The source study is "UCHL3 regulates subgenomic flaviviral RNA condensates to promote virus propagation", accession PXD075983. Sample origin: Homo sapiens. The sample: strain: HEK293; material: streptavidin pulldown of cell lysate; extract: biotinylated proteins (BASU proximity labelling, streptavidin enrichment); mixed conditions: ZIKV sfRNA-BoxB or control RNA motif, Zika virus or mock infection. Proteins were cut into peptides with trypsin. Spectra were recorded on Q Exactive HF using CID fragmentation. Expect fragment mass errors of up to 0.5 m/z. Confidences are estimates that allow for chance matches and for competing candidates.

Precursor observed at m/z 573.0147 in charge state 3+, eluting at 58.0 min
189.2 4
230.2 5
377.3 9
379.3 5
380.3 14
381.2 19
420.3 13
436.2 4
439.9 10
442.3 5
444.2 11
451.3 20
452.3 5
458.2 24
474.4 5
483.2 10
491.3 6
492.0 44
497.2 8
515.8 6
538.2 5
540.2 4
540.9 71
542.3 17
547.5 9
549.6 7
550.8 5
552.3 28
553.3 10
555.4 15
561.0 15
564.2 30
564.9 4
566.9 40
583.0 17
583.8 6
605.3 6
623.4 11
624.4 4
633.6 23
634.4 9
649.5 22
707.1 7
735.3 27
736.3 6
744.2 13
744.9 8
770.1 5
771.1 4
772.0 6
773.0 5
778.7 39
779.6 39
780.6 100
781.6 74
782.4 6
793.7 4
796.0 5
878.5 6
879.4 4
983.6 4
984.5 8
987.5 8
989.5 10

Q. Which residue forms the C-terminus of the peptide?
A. K = lysine.

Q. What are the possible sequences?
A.
1. [TMTpro]-DAEDVK[TMTpro]K[TMTpro] - 99%

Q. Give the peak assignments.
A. 420.3 (b1); 451.3 (y1); 452.3 (y1 M+1); 491.3 (b2); 492.0 (y3++); 549.6 (y4++); 566.9 (p-H2O+++); 649.5 (y6++); 735.3 (b4); 736.3 (b4 M+1)

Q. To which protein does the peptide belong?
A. Serine/threonine-protein kinase N1 (PKN1, Q16512), residues 864 to 870; number of other genes with the same peptide: 1.

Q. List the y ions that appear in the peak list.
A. y1, y3, y4 and y6.

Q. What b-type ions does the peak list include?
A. b1, b2 and b4.

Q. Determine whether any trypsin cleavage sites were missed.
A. 1 missed, following K6.